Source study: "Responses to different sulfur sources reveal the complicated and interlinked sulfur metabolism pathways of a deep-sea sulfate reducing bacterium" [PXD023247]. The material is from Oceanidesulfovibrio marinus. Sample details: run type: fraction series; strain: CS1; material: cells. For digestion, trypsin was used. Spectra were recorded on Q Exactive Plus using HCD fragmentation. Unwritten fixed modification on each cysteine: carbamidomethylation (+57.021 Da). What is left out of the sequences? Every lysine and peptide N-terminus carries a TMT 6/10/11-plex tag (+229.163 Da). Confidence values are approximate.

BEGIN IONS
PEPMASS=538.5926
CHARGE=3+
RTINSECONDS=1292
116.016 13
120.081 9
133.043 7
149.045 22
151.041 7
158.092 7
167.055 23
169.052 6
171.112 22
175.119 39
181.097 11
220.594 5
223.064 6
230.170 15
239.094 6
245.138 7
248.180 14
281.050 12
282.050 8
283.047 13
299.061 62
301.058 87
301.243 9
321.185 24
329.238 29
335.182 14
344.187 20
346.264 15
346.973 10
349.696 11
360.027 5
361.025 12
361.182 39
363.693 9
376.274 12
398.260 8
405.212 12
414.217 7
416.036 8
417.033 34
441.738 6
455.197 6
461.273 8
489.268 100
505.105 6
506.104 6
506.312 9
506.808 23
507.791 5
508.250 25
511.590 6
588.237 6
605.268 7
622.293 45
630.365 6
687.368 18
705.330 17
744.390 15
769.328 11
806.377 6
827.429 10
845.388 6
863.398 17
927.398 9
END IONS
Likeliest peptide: VCPTGTM(+15.99)NFGER
Assignment confidence: confident, 99%
Competing matches: n/a
Chemical formula: C64[13C]4H109N18[15N]O22S2
Precursor mass error: +1.2 ppm
Intensity explained: 44%
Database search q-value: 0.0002
Protein's organism: Oceanidesulfovibrio marinus
Observed mass: 1612.756 Da
Order not shown by the fragments: P3-T4, G10-E11
What each peak is: y1 at 175.119, y3 at 361.182, y3++ at 181.097, y4 at 508.250, y5 at 622.293, y6 at 769.328, y8 at 927.398, b1 at 329.238, b2 at 489.268, b4 at 687.368, b5 at 744.390, y1-NH3 at 158.092, y5-NH3 at 605.268, y6-CH4SO at 705.330, y7-CH4SO at 806.377, y8-CH4SO at 863.398, y8-H2O++ at 455.197, b6-H2O at 827.429, a1 at 301.243, a2 at 461.273, imm(F) at 120.081, imm(C(cam)) at 133.043, whole tag at 230.170